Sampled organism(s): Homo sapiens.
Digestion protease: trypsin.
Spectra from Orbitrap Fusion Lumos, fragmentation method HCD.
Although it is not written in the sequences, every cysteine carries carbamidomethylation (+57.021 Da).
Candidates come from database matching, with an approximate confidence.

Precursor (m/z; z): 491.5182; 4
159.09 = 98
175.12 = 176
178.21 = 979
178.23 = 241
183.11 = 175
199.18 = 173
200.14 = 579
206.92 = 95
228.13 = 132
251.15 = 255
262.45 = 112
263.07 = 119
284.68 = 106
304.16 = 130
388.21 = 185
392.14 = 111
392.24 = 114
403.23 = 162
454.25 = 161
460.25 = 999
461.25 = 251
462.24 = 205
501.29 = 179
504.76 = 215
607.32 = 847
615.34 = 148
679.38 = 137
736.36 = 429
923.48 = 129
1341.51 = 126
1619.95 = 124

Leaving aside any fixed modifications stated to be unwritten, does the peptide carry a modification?
Modified: yes (a diglycine remnant of ubiquitin on K10).

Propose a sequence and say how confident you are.
NLLHHILSGK(+114.04)EFGVER (99%)

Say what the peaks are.
175.12: y1
304.16: y2
403.23: y3
460.25: y4
607.32: y5
736.36: y6
228.13: b2
615.34: b5
461.25: b4-17
200.14: a2
251.15: internal LH
501.29: internal LLHH

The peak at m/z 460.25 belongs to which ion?
It is y4 at m/z 460.25: the last 4 residues (GVER), charge 1+.